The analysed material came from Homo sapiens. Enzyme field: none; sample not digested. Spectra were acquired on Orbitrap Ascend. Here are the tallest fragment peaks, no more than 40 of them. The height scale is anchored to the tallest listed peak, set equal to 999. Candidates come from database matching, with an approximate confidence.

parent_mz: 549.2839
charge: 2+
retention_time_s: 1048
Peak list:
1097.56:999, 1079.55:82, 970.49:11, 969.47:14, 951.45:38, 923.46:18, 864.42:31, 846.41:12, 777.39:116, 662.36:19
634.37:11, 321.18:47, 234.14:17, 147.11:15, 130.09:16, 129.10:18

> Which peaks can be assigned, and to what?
{"y1+ +K": 147.11, "y2+ +S": 234.14, "y3+ +S": 321.18, "b5+": 662.36, "b6+ +D": 777.39, "b7+ +S": 864.42, "b8+ +S": 951.45, "y1-H2O+": 129.10, "y1-NH3+": 130.09, "b7-H2O+": 846.41, "a5+": 634.37, "a8+": 923.46, "precursor+": 1097.56}

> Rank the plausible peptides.
1. RTQYIDSSK (prob. 0.99)